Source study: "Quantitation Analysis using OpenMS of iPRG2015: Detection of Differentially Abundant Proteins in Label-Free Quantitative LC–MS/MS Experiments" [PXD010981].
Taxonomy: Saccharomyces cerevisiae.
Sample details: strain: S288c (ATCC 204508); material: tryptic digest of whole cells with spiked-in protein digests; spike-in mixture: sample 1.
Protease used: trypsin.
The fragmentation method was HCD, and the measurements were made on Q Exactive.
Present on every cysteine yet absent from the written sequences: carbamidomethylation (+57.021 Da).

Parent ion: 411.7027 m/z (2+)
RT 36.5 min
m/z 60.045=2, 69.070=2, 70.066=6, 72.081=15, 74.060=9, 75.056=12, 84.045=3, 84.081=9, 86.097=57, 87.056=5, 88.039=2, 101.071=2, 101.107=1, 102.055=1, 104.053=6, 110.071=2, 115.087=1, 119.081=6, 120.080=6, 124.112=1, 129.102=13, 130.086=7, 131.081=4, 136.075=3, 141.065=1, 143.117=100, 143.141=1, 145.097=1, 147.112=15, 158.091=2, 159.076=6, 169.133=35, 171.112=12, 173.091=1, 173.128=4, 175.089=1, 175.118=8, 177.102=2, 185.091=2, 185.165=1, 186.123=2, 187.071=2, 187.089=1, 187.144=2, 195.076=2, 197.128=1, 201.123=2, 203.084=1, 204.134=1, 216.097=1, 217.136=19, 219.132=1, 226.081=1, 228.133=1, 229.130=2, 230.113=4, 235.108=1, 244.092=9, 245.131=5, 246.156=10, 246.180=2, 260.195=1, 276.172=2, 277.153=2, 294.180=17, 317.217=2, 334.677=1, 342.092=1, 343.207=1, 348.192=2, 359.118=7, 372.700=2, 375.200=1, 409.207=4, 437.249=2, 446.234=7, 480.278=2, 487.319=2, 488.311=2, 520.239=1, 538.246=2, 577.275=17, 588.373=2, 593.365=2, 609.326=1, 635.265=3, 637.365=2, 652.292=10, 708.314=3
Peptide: GINEDFK
Confidence: high, 99%
Modifications: none; Calculated mass: 821.3919 Da; Precursor mass error: -1.3 ppm; Explained intensity: 54%; Cleavages seen: 5 of 6; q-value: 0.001; Protein's organism: Saccharomyces cerevisiae; Neutral mass: 821.391 Da
Fragment assignments: 84.045: immonium E-H2O, 84.081: immonium K-NH3, 86.097: immonium L/I, 87.056: immonium N, 88.039: immonium D, 101.107: immonium K, 102.055: immonium E, 120.080: immonium F, 129.102: y1-H2O, 130.086: y1-NH3, 143.117: a2, 147.112: y1, 171.112: b2, 216.097: internal NE-CO, 226.081: internal NE-H2O, 228.133: internal IN, 244.092: internal NE, 276.172: y2-H2O, 277.153: y2-NH3, 294.180: y2, 359.118: internal NED, 409.207: y3, 520.239: y4-H2O, 538.246: y4, 635.265: y5-NH3, 652.292: y5